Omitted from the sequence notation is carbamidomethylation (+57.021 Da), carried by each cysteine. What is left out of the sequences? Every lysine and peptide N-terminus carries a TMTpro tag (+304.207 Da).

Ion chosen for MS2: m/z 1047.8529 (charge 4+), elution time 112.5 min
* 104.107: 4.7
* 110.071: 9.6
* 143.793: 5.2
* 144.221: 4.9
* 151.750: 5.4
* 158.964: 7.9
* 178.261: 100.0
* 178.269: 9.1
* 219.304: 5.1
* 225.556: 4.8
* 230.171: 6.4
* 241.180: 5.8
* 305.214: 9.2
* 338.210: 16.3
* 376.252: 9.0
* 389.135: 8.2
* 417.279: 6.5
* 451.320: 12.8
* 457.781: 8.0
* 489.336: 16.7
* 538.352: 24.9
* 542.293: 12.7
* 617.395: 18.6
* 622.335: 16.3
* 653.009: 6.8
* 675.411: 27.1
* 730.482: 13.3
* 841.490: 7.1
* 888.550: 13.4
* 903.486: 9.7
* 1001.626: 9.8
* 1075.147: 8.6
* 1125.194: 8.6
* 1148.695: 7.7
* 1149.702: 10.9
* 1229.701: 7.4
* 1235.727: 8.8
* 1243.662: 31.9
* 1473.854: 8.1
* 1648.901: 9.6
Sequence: ALQLGTLFSPAEALKVGVVDEVVPEDQVHSK
Match probability: 90%
Runners-up: n/a
Modified residues: only the fixed ones
Molecular formula: C171[13C]21H314N40[15N]6O56
Monoisotopic mass: 4187.3663 Da
Mass error: +3.9 ppm
Intensity explained: 49%
Cleavages seen: 13 of 30
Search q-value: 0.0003
From protein: Enoyl-CoA delta isomerase 1, mitochondrial (Eci1, P42125)
Protein positions: 192-222
Protein's organism: Mus musculus
Order not fixed by the main ion series: G5-T6, P10-K15, V16-V23, P24-V28
Explained peaks: H immonium 110.07, intact tag 305.21, y(3)++ 338.21, b(1) 376.25, y(1) 451.32, b(2) 489.34, y(2) 538.35, b(3) 617.40, y(8)++ 622.34, y(3) 675.41, b(4) 730.48, b(6) 888.55, b(7) 1001.63, b(15)++ 1075.15, b(8) 1148.70, b(9) 1235.73, y(8) 1243.66

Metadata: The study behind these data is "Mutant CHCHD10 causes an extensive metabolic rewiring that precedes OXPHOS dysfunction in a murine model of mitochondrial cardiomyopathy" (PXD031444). This sample is of Mus musculus origin. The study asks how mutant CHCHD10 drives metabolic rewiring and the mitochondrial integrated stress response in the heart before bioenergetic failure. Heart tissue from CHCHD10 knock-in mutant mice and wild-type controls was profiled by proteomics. Sample conditions: material: heart. The peptides come from proteins digested with trypsin. The instrument in this experiment was Orbitrap Fusion Lumos; ions were fragmented by HCD.